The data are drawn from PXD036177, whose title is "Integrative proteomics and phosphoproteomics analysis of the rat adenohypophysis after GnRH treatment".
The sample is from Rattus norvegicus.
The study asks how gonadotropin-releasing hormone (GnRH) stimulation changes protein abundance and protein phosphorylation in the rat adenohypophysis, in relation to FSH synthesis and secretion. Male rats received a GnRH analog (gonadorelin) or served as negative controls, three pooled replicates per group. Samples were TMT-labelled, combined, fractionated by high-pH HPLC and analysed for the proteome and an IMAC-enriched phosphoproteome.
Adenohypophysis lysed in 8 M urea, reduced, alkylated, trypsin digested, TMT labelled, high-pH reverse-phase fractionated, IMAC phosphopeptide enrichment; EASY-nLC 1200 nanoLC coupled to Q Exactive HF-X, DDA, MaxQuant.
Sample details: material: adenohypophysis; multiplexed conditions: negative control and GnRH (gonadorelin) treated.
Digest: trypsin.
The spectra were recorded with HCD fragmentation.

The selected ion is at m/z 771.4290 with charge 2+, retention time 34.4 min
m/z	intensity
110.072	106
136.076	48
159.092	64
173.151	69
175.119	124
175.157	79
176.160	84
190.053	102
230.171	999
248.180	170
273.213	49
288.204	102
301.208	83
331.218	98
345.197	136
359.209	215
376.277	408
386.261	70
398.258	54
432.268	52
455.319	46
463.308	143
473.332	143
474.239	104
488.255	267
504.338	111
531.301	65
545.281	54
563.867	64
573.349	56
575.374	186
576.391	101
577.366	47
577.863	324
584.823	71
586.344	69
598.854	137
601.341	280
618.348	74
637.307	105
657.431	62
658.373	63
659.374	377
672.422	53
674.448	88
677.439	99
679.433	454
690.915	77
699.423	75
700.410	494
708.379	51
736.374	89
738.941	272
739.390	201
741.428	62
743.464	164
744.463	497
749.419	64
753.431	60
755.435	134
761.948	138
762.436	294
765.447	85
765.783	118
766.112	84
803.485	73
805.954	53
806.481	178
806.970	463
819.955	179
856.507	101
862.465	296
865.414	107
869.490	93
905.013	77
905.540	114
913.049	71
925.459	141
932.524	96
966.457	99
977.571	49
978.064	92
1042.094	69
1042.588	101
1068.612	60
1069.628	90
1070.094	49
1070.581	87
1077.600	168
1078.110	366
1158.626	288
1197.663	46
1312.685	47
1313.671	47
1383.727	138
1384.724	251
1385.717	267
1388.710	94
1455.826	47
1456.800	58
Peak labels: y1 at 376.28 | y2 at 463.31 | y3 at 576.39 | y4 at 677.44 | y5 at 806.48 | y7 at 1068.61 | y8 at 1197.66 | b1 at 345.20 | b2 at 474.24 | b3 at 637.31 | b4 at 736.37 | b5 at 865.41 | b6 at 966.46 | a4 at 708.38 | imm Y at 136.08 | tag ion at 230.17
Rank 1: [TMT6plex]-DEYVETLSK[TMT6plex] - probable, 90%
Modifications: a TMT 6/10/11-plex tag on the N-terminus and a TMT 6/10/11-plex tag on K9
Error: +2.9 ppm
Cleavages seen: 8 of 8
Taxon: Rattus norvegicus
Measured neutral mass: 1540.843 Da
Residues whose order the peaks leave open: none